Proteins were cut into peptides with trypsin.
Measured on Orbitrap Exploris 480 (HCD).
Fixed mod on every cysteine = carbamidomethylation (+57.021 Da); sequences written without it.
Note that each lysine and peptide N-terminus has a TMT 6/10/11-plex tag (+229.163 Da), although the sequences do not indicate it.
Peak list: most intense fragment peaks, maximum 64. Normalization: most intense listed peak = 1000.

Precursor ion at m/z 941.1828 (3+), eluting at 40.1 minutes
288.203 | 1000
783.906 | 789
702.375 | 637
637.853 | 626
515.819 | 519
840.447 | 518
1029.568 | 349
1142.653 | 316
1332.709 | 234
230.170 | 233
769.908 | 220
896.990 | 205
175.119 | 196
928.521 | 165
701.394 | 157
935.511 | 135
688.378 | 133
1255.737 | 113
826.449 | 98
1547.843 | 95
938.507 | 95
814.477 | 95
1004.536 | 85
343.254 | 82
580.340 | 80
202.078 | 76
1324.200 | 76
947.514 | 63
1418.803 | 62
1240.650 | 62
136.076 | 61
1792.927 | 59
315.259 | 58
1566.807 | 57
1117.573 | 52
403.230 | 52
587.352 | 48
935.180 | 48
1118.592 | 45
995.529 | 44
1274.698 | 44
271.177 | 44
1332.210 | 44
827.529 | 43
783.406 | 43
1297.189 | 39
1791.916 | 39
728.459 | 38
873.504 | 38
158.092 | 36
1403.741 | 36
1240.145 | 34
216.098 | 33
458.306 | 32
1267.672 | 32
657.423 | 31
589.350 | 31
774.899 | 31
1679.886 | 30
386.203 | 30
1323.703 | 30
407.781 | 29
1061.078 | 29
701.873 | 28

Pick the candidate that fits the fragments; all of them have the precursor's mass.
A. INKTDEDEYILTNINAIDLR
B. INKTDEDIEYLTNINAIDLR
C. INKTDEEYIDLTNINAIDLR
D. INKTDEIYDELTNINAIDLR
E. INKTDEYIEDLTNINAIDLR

Best fit: A
The number of matched b and y ions is 32 for A, 27 for B, 24 for C, 24 for D and 24 for E.

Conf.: firm
Fragment matches: 136.076 is imm(Y) | 158.092 is y1-NH3 | 175.119 is y1 | 216.098 is int(TN) | 230.170 is intact tag | 271.177 is y2-NH3 | 288.203 is y2 | 315.259 is a1 | 343.254 is b1 | 386.203 is y3-NH3 | 403.230 is y3 | 407.781 is b3^2+ | 458.306 is b4^2+ | 515.819 is b5^2+ | 580.340 is b6^2+ | 587.352 is y5 | 637.853 is b7^2+ | 688.378 is int(NKTD) | 701.394 is y6 | 702.375 is b8^2+ | 774.899 is b9-H2O^2+ | 783.906 is b9^2+ | 814.477 is y7 | 840.447 is b10^2+ | 896.990 is b11^2+ | 928.521 is y8 | 935.180 is prec-H2O^3+ | 935.511 is prec-NH3^3+ | 938.507 is b12-H2O^2+ | 947.514 is b12^2+ | 995.529 is b13-H2O^2+ | 1004.536 is b13^2+ | 1029.568 is y9 | 1061.078 is b14^2+ | 1142.653 is y10 | 1240.145 is y19^2+ | 1240.650 is y19^2+ M+1 | 1255.737 is y11 | 1267.672 is b18^2+ | 1274.698 is b7 | 1403.741 is b8 | 1418.803 is y12 | 1547.843 is y13 | 1566.807 is b9 | 1679.886 is b10 | 1791.916 is y15 | 1792.927 is y15 M+1